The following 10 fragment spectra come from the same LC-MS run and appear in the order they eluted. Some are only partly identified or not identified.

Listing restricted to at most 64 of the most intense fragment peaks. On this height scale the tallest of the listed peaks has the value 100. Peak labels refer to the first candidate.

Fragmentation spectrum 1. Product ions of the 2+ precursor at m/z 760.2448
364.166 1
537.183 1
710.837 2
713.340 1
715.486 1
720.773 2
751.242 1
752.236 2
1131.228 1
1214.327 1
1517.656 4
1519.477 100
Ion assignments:
* 364.166 = y3 +GC(+57.02)K
* 537.183 = b4
* 751.242 = prec-H2O++
* 1519.477 = prec
Candidates, best first: {"HY(+79.97)GVY(+79.97)SC(+57.02)EGC(+57.02)K": 0.45, "HY(+79.97)GVYS(+79.97)C(+57.02)EGC(+57.02)K": 0.15}
Same sequence; the site is what is uncertain.

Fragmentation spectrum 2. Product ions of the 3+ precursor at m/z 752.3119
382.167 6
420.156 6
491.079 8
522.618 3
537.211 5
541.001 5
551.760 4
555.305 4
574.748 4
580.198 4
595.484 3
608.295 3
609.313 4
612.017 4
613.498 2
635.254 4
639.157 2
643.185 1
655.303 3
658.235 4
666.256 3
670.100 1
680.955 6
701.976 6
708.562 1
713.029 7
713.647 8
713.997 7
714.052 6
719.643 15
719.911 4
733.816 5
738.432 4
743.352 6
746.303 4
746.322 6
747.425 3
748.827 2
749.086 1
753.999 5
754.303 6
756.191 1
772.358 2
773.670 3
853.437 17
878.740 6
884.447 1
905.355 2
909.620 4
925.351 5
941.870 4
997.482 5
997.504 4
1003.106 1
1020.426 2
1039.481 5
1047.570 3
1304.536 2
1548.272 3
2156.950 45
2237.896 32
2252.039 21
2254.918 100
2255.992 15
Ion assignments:
* 555.305 = y5
* 853.437 = y8 +PNS
* 1020.426 = y9 +S(+79.97)
* 574.748 = y10++ +Q
* 655.303 = b6
* 905.355 = b8-H2O
* 1304.536 = b12-H3PO4
* 719.643 = prec-H3PO4+++
* 746.303 = prec-H2O+++
* 2254.918 = prec
Candidates, best first: {"ESLSTHTS(+79.97)PSQS(+79.97)PNSVHGSR": 0.40, "ESLSTHT(+79.97)SPSQS(+79.97)PNSVHGSR": 0.10, "ES(+79.97)LSTHTSPSQS(+79.97)PNSVHGSR": 0.10, "ESLSTHTSPS(+79.97)QS(+79.97)PNSVHGSR": 0.10}
Same sequence; the site is what is uncertain.

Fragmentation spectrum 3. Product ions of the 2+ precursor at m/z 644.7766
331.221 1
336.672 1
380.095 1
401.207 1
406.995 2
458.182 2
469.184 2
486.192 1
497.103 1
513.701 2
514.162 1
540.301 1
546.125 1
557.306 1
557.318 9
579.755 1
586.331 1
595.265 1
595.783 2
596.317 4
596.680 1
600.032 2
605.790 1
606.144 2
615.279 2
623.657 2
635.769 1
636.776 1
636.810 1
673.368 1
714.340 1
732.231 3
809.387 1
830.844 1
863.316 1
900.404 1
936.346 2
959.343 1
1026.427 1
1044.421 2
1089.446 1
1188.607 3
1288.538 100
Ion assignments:
* 331.221 = y2 +RR
* 557.318 = y4 +PE
* 336.672 = y5++ +D
* 458.182 = y6++ +Y(+79.97)
* 1044.421 = y7 +E
* 732.231 = b5
* 513.701 = y7-H2O++
* 595.783 = prec-H3PO4++
* 635.769 = prec-H2O++
* 1288.538 = prec
Candidates, best first: {"MIEY(+79.97)DPERR": 0.90}

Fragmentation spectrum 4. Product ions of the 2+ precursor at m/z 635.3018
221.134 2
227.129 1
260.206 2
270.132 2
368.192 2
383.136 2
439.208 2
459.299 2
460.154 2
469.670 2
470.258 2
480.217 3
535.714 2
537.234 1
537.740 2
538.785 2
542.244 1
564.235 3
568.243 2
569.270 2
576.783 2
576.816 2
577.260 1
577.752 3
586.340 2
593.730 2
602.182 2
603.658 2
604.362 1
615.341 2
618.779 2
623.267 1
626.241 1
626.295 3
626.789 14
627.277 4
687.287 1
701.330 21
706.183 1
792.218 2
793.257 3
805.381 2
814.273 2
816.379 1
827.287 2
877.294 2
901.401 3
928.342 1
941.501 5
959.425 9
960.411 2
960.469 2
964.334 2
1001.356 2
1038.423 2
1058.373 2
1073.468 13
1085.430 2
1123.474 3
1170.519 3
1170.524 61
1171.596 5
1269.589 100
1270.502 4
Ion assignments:
* 701.330 = y5
* 959.425 = y8 +GSN
* 480.217 = y8++
* 1073.468 = y9 +N
* 537.234 = y9++
* 1170.519 = y10 +P
* 368.192 = b4
* 569.270 = b6 +SN
* 1123.474 = b10
* 577.260 = y10-NH3++
* 626.295 = prec-H2O++
* 626.789 = prec-NH3++
* 1269.589 = prec
* 537.740 = y9++ iso1
Candidates, best first: {"VPNGSNPY(+79.97)TLK": 0.95}

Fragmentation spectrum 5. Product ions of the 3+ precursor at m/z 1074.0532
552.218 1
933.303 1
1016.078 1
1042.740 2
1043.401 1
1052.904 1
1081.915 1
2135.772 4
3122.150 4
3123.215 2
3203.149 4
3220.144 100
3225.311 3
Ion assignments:
* 552.218 = b5
* 3220.144 = prec
Candidates, best first: {"HNQGDSDDDVEETHPMDGNDS(+79.97)DY(+79.97)DPKK": 0.15, "HNQGDS(+79.97)DDDVEETHPMDGNDSDY(+79.97)DPKK": 0.15, "HNQGDS(+79.97)DDDVEETHPMDGNDS(+79.97)DYDPKK": 0.15, "HNQGDSDDDVEET(+79.97)HPMDGNDSDY(+79.97)DPKK": 0.05}
Same sequence; the site is what is uncertain.

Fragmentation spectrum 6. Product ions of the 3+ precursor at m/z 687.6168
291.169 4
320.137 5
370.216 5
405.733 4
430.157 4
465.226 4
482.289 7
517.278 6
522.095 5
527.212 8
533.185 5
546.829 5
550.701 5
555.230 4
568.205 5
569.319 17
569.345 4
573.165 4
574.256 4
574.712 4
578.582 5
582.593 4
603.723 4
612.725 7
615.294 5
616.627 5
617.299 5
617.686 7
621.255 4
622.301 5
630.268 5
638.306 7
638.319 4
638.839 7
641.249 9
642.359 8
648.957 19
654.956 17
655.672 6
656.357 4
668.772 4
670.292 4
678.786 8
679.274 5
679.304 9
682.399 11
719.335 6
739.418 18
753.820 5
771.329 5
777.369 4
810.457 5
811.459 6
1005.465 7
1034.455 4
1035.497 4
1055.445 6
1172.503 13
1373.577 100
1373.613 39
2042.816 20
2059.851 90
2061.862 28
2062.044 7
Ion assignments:
* 482.289 = y4
* 569.319 = y5 +S
* 682.399 = y6 +L
* 739.418 = y7 +G
* 370.216 = y7++
* 810.457 = y8 +A
* 405.733 = y8++
* 771.329 = b7-H3PO4
* 617.686 = b11-NH3++
* 612.725 = b12-H3PO4++
* 654.956 = prec-H3PO4+++
Candidates, best first: {"EAEKS(+79.97)EDS(+79.97)SGAAGLSGLHR": 0.35, "EAEKS(+79.97)EDSS(+79.97)GAAGLSGLHR": 0.30, "EAEKSEDS(+79.97)S(+79.97)GAAGLSGLHR": 0.25}
Same sequence; the site is what is uncertain.

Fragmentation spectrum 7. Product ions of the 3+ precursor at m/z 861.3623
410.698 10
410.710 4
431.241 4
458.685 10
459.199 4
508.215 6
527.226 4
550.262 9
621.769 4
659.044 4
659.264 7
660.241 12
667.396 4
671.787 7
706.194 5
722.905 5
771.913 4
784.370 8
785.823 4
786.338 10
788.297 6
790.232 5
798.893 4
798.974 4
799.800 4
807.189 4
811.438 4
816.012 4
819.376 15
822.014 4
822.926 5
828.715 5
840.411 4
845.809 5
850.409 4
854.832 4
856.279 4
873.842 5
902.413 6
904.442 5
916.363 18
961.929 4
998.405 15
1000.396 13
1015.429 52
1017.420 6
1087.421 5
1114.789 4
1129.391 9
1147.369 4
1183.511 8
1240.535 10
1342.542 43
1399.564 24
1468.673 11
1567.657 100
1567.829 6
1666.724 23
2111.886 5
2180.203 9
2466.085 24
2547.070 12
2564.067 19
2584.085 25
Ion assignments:
* 819.376 = y7
* 1000.396 = y8 +T(+79.97)
* 1087.421 = y9 +S
* 1342.542 = y12 +PGT
* 1399.564 = y13 +G
* 1567.657 = y15 +PA
* 1666.724 = y16 +V
* 961.929 = y18++ +QQ
* 660.241 = b6
* 788.297 = b7 +Q
* 916.363 = b8 +Q
* 1015.429 = b9 +V
* 1183.511 = b11 +PA
* 1240.535 = b12 +G
* 902.413 = y8-H3PO4
* 998.405 = b9-NH3
* 828.715 = prec-H3PO4+++
Candidates, best first: {"QENC(+57.02)GAQQVPAGPGTST(+79.97)PPSS(+79.97)PVR": 0.75, "QENC(+57.02)GAQQVPAGPGTST(+79.97)PPS(+79.97)SPVR": 0.10}
Same sequence; the site is what is uncertain.

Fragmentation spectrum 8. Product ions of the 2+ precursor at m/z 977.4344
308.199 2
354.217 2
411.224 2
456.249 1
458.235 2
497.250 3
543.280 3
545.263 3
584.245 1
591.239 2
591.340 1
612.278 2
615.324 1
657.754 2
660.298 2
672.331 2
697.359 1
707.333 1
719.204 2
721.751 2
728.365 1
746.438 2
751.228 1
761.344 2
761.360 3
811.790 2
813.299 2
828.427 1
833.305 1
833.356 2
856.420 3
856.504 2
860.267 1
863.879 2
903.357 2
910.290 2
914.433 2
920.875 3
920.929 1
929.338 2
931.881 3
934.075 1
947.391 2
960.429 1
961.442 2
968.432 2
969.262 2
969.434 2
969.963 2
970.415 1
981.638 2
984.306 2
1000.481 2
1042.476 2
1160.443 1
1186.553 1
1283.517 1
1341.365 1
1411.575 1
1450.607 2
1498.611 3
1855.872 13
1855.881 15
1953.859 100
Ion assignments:
* 458.235 = y4
* 545.263 = y5 +S
* 660.298 = y6 +D
* 761.344 = y7 +T
* 1283.517 = y12
* 1411.575 = y14 +AG
* 1498.611 = y15 +S
* 863.879 = y17++ +DL
* 456.249 = b4
* 543.280 = b5 +S
* 728.365 = b8 +AGG
* 856.420 = b9 +Q
* 1000.481 = y10-H3PO4
* 828.427 = a9
* 968.432 = prec-H2O++
* 1953.859 = prec
Candidates, best first: {"VQDLSAGGQGS(+79.97)LTDSGPER": 0.90}

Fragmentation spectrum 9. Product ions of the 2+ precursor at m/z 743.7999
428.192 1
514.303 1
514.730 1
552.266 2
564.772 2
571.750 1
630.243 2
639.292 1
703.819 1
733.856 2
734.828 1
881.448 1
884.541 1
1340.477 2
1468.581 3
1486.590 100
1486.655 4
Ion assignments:
* 552.266 = y4
* 639.292 = y5 +S
* 564.772 = y9++
* 1340.477 = b10
* 1486.590 = prec
Candidates, best first: {"Y(+79.97)DGFRESEFEK": 0.85}

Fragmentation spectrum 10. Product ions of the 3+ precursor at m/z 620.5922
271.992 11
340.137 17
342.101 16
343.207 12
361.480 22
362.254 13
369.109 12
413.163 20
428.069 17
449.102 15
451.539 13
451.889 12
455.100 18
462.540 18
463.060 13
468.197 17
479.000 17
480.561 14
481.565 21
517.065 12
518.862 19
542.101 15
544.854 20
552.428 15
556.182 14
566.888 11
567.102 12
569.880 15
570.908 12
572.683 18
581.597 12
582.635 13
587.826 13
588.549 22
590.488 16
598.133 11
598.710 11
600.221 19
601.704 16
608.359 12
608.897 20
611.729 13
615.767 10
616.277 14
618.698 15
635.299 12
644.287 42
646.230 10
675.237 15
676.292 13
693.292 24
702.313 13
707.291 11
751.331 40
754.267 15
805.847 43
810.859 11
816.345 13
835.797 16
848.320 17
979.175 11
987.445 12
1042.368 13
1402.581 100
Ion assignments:
* 987.445 = y7
* 615.767 = y9++ +QD
* 644.287 = y10++ +G
* 1402.581 = y11 +D
* 751.331 = y12++ +V
* 343.207 = y3-H2O
* 693.292 = y11-NH3++
* 556.182 = b5-NH3
* 618.698 = b10-NH3++
Candidates, best first: {"DNEVDGQDY(+79.97)HFVVSR": 0.90}

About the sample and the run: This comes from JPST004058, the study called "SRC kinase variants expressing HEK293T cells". Sample species: Homo sapiens. Protein digestion was performed with trypsin.